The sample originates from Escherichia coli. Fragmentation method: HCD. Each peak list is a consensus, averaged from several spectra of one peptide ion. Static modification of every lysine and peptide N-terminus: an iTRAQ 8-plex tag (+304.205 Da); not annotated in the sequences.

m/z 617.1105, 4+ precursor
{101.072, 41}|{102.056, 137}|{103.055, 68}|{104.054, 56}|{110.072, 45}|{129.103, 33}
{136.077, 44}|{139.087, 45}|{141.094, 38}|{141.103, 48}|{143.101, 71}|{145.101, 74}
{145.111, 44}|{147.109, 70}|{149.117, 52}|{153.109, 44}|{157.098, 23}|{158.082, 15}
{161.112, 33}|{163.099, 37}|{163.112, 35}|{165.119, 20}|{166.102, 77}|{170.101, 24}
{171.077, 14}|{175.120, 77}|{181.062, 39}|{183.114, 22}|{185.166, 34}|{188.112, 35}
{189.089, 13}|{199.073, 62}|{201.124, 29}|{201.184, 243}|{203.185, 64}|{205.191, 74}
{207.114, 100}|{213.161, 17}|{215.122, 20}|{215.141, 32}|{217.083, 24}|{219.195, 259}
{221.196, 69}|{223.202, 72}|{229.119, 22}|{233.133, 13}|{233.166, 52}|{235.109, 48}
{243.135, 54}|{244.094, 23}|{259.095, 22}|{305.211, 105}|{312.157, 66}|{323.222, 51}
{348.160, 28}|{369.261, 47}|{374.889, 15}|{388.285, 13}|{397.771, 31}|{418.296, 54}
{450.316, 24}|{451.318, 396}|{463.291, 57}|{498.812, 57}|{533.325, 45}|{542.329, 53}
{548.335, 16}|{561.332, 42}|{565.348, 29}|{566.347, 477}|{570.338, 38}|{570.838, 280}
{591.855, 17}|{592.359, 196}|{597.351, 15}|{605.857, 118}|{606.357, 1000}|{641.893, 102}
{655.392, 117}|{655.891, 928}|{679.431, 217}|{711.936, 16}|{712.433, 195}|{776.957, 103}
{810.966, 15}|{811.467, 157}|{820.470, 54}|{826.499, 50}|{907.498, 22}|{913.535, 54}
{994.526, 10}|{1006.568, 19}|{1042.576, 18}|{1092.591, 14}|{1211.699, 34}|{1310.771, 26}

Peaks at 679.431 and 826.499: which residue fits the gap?
A difference of 147.068 is observed; it matches phenylalanine (F), residue mass 147.068.

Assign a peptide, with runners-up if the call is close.
KGMASGAVIESFLDK, probability 0.99

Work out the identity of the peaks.
606.357 (b7++) | 655.891 (b8++) | 566.347 (y2) | 451.318 (y1) | 570.838 (b6++) | 679.431 (y3) | 712.433 (b9++) | 811.467 (b11-H2O++) | 102.056 (imm E) | 305.211 (tag ion) | 776.957 (b10++) | 207.114 (int SF-CO) | 199.073 (int ES-H2O) | 463.291 (b3++) | 498.812 (b4++) | 104.054 (imm M) | 820.470 (b11++) | 913.535 (y5) | 243.135 (int IE) | 542.329 (b5++) | 826.499 (y4) | 235.109 (int SF) | 369.261 (b1++) | 533.325 (b5-H2O++) | 185.166 (int VI-CO) | 1211.699 (b7) | 215.141 (int IE-CO) | 397.771 (b2++) | 201.124 (int LD-CO) | 1310.771 (b8) | 217.083 (int ES) | 229.119 (int LD) | 1042.576 (y6) | 213.161 (int VI) | 548.335 (y2-H2O) | 597.351 (b7-H2O++) | 189.089 (int ES-CO)

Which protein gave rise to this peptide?
Translation initiation factor IF-2 (infB, P0A705), residues 562 to 576.

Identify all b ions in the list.
b1, b2, b3, b4, b5, b6, b7, b8, b9, b10 and b11.

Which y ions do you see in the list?
y1, y2, y3, y4, y5 and y6.

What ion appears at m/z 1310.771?
m/z 1310.771 is labelled b8, which refers to the first 8 residues (KGMASGAV), charge 1+.